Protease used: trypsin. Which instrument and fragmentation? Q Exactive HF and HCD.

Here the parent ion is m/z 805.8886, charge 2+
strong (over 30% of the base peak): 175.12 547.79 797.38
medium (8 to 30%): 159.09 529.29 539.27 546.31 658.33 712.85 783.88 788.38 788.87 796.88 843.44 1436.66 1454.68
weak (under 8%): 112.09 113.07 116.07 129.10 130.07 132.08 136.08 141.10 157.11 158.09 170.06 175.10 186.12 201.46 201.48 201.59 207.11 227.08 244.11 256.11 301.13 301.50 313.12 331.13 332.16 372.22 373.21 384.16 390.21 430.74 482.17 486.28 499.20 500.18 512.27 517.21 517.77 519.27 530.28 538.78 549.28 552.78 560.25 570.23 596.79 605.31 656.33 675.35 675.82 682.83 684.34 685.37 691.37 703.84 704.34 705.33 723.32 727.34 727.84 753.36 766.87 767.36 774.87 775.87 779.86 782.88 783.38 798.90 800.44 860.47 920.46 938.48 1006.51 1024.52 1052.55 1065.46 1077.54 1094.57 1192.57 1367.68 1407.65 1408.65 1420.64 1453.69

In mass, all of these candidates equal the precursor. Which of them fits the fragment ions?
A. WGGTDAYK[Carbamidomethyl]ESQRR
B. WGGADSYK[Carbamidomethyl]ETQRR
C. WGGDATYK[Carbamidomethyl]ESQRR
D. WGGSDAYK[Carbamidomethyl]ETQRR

A, i.e. WGGTDAYK[Carbamidomethyl]ESQRR. Matched b and y ions by option: 17 for A, 8 for B, 13 for C and 8 for D.

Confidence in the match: 90%
Peak annotations:
112.09,imm R-NH3
136.08,imm Y
157.11,y1-H2O
158.09,y1-NH3
159.09,imm W
175.12,y1
244.11,b2
301.13,b3
331.13,int GGTD
430.74,y6²⁺
499.20,b5-H2O
512.27,y7²⁺
517.21,b5
529.29,y4-NH3
538.78,y8-H2O²⁺
539.27,y8-NH3²⁺
546.31,y4
547.79,y8²⁺
570.23,b6-H2O
596.79,y9-NH3²⁺
605.31,y9²⁺
658.33,y5-NH3
675.35,y5
675.82,y11-NH3²⁺
684.34,y11²⁺
703.84,y12-H2O²⁺
712.85,y12²⁺
796.88,p-H2O²⁺
797.38,p-NH3²⁺
843.44,y6-NH3
860.47,y6
1006.51,y7-NH3
1065.46,b9
1077.54,y8-NH3
1094.57,y8
1192.57,y9-NH3
1367.68,y11
1407.65,y12-NH3
1408.65,a12
1436.66,b12